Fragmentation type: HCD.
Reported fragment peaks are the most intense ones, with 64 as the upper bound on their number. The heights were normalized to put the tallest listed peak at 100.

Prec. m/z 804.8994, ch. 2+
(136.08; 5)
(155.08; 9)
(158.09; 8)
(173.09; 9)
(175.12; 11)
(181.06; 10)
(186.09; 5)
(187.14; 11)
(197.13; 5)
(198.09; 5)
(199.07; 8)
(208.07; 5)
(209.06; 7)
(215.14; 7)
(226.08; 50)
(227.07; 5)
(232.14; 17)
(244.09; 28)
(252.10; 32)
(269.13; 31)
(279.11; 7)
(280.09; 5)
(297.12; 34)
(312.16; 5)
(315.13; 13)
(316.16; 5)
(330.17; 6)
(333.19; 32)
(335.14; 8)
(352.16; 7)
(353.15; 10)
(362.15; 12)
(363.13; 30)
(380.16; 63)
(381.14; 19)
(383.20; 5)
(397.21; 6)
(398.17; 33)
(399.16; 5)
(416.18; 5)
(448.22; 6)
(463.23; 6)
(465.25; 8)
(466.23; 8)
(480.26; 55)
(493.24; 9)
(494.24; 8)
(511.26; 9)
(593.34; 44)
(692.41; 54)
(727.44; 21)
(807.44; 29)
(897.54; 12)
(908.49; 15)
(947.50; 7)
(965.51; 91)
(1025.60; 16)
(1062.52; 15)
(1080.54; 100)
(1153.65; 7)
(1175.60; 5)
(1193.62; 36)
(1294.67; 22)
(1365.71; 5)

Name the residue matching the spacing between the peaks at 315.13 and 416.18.
The gap is 101.05, which matches threonine (T), residue mass 101.05.

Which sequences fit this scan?
- ENATLDGTDVLFTGR: 99%

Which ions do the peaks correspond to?
155.08 internal AT-H2O | 158.09 y1-NH3 | 173.09 internal AT | 175.12 y1 | 186.09 internal NA | 187.14 internal TL-CO | 197.13 internal TL-H2O | 215.14 internal TL | 226.08 b2-H2O | 227.07 b2-NH3 | 232.14 y2 | 244.09 b2 | 297.12 b3-H2O | 312.16 internal TLD-H2O | 315.13 b3 | 316.16 y3-NH3 | 330.17 internal TLD | 333.19 y3 | 398.17 b4-H2O | 416.18 b4 | 463.23 y4-NH3 | 480.26 y4 | 511.26 b5-H2O | 593.34 y5 | 692.41 y6 | 807.44 y7 | 908.49 y8 | 947.50 y9-H2O | 965.51 y9 | 1062.52 y10-H2O | 1080.54 y10 | 1175.60 y11-H2O | 1193.62 y11 | 1294.67 y12 | 1365.71 y13

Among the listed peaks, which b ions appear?
b2, b3 and b4.

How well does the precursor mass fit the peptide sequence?
A theoretical m/z of 804.8968 puts the error at +3.2 ppm.

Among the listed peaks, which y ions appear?
y1, y2, y3, y4, y5, y6, y7, y8, y9, y10, y11, y12 and y13.

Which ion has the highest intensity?
You are looking at y10 at m/z 1080.54, which corresponds to the last 10 residues (DGTDVLFTGR), charge 1+.